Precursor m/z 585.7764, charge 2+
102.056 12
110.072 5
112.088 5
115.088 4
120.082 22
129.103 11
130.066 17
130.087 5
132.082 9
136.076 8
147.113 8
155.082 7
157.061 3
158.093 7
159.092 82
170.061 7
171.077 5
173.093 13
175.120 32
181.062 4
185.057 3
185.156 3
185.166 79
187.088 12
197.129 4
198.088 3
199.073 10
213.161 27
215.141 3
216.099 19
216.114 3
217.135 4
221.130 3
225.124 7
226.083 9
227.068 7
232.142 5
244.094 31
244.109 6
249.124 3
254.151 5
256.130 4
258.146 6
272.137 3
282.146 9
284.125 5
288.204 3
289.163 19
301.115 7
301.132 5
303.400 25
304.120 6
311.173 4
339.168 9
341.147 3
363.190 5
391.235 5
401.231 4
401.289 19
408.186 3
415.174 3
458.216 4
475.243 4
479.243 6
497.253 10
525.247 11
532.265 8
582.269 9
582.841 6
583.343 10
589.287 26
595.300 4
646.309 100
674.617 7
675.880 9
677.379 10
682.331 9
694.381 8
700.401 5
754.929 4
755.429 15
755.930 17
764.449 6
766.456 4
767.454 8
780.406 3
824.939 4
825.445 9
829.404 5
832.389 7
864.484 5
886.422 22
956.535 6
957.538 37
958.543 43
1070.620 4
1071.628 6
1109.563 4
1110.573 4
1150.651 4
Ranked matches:
#1 [-17.0265]-QLGGWGGGWGGR (firm)
Chemical formula: C53H71N17O14 | Calculated monoisotopic mass: 1169.5366 Da | Mass error: +1.4 ppm | Intensity explained: 34% | Bond coverage: 10 of 11 | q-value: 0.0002 | From protein: GEO08372p1 (CG7738, A1Z8H0) | Position in protein: 52-63 | Observed mass: 1169.538 Da
Interpreted peaks: 646.31 y7, 159.09 imm(W), 175.12 y1, 589.29 y6, 289.16 y3, 525.25 b5, 497.25 a5, 282.15 b3, 339.17 b4, 582.27 b6, 532.27 y5, 225.12 b2, 158.09 y1-NH3, 832.39 y8, 232.14 y2, 112.09 imm(R-NH3), 301.13 int. GGW, 254.15 a3, 197.13 a2, 311.17 a4, 458.22 y4-NH3, 475.24 y4, 272.14 y3-NH3, 408.19 y8-NH3²⁺

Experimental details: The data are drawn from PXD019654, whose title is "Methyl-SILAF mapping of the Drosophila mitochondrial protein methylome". Source species: Drosophila melanogaster. Proteolysis: trypsin. Fragmentation | HCD.